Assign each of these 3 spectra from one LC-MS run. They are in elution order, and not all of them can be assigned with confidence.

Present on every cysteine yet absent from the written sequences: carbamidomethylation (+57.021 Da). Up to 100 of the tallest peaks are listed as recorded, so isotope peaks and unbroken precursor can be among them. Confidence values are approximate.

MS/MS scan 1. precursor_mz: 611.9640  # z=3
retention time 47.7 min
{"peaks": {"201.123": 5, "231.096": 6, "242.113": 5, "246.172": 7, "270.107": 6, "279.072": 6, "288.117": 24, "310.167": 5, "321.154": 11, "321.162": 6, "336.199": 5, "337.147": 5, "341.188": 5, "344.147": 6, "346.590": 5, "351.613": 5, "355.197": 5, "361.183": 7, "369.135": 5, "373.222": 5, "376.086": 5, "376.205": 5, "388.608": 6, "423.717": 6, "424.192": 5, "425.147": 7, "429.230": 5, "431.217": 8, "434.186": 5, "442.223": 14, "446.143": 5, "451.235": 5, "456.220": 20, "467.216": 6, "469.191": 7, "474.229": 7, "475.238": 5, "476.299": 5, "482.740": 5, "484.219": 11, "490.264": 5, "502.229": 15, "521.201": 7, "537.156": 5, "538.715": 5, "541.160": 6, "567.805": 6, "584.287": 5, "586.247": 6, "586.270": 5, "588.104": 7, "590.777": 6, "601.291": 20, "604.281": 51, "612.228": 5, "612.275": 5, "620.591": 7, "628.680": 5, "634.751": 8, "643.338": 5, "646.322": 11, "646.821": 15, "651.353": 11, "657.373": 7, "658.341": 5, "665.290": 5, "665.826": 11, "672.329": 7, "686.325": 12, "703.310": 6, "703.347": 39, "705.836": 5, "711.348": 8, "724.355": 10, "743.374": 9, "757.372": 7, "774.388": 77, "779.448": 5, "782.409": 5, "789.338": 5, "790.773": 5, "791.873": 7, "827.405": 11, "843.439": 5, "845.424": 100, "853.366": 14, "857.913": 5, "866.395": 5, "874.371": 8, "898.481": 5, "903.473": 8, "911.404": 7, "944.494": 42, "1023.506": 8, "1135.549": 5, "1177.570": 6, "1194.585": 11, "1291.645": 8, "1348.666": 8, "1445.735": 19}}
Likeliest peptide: TEGTPGPSYVAAVYEHR
Probability: 99%
Competing matches: nothing close
Modified residues: none; Molecular formula: C81H120N22O27; Source protein: Biotinidase (LOC115173883, A0A674CHU7); Position in protein: 27-43
Matched peaks: [(604.28, "y4"), (703.35, "y5"), (774.39, "y6"), (845.42, "y7"), (944.49, "y8"), (1194.59, "y10"), (1291.65, "y11"), (646.32, "y11(2+)"), (1348.67, "y12"), (231.10, "b2"), (288.12, "b3"), (424.19, "y3-17"), (586.27, "y4-18"), (686.33, "y5-17"), (757.37, "y6-17"), (827.41, "y7-18"), (1177.57, "y10-17"), (665.83, "y12-18(2+)"), (857.91, "y16-18(2+)"), (270.11, "b3-18"), (242.11, "internal-GPS"), (502.23, "internal-PGPSY"), (646.82, "y11(2+)+i")]

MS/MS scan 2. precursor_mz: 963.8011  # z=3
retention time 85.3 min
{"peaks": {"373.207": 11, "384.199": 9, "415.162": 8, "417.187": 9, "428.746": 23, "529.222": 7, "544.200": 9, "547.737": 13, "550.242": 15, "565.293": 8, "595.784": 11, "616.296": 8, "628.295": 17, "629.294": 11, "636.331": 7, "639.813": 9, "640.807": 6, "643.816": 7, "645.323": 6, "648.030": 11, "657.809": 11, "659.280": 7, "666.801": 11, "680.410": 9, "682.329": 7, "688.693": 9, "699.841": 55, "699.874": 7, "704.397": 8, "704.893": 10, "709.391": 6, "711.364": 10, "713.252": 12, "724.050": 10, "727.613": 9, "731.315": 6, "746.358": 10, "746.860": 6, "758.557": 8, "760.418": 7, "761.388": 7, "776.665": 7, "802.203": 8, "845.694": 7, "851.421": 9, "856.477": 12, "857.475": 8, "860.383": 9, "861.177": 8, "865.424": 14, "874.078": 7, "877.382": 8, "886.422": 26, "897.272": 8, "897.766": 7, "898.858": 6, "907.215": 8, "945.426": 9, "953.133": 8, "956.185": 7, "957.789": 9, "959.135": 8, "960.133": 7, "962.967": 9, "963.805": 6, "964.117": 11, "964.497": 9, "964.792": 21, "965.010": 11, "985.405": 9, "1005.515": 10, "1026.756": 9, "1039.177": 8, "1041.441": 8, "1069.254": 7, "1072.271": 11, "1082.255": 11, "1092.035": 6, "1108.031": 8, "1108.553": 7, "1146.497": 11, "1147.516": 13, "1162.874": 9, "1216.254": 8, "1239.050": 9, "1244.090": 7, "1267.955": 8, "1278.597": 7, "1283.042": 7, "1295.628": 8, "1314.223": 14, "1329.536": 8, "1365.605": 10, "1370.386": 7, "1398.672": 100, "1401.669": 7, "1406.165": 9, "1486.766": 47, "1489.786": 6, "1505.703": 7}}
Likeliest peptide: [Acetyl]-TAAENVCYTLINVPNDSEPPSEVSLK
Probability: 60%
Competing matches: nothing close
Matched peaks: [(856.48, "y8"), (428.75, "y8(2+)"), (1398.67, "y13"), (699.84, "y13(2+)"), (529.22, "b5"), (628.30, "b6"), (1278.60, "b11"), (1147.52, "b10-18"), (957.79, "precursor-18(3+)"), (629.29, "b6+i"), (857.48, "y8+i")]

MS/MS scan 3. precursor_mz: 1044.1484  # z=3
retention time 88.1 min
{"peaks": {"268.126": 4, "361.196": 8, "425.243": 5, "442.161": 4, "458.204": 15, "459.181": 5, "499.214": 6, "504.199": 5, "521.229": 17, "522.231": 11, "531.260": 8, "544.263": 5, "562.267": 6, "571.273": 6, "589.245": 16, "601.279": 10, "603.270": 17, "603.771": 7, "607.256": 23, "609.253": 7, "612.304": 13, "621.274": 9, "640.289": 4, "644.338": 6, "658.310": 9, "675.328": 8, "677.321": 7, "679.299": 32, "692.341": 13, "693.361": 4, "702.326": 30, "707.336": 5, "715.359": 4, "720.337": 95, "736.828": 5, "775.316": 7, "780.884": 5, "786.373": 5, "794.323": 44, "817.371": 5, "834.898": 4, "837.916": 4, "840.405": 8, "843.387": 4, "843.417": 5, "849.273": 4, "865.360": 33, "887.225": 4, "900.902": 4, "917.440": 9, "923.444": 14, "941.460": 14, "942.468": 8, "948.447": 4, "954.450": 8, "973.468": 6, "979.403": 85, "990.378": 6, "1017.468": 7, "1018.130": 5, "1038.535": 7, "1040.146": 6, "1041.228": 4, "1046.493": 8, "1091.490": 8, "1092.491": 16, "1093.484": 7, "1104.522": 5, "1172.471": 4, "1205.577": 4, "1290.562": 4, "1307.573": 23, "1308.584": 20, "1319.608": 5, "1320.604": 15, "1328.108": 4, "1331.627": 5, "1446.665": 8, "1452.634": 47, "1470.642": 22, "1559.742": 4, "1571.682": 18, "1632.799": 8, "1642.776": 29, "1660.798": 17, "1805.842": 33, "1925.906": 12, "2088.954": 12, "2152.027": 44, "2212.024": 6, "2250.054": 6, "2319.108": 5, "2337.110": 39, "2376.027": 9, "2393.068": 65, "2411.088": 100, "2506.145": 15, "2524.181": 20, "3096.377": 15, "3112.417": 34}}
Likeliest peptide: MGTSVMLPTAGGDLDLTYTNLNADGTCWR
Probability: 99%
Competing matches: nothing close
Modified residues: only the fixed ones; Molecular formula: C132H208N36O46S3; Source protein: Lipocalin/cytosolic fatty-acid binding domain-containing protein (LOC110535402, A0A8K9WMV7); Position in protein: 56-84
Matched peaks: [(361.20, "y2"), (521.23, "y3"), (679.30, "y5"), (794.32, "y6"), (865.36, "y7"), (979.40, "y8"), (1092.49, "y9"), (1307.57, "y11"), (1470.64, "y12"), (1571.68, "y13"), (2411.09, "y22"), (2524.18, "y23"), (1328.11, "y24(2+)"), (607.26, "b6"), (720.34, "b7"), (1046.49, "b11"), (1331.63, "b14"), (1446.67, "b15"), (1559.74, "b16"), (1660.80, "b17"), (2152.03, "b21"), (2337.11, "b23"), (504.20, "y3-17"), (1290.56, "y11-17"), (1452.63, "y12-18"), (2393.07, "y22-18"), (2506.15, "y23-18"), (1319.61, "y24-17(2+)"), (458.20, "b5-18"), (589.25, "b6-18"), (702.33, "b7-18"), (1642.78, "b17-18"), (1805.84, "b18-18"), (2319.11, "b23-18"), (692.34, "a7"), (1632.80, "a17"), (499.21, "internal-PTAGGD"), (522.23, "y3+i"), (1308.58, "y11+i")]

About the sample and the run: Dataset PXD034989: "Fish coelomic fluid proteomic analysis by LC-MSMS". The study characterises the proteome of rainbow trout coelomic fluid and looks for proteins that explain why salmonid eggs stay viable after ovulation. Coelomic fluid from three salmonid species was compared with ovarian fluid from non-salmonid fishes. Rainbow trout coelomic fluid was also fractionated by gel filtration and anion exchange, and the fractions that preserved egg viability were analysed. Proteins were digested with trypsin. Measurements were performed with timsTOF Pro as the instrument.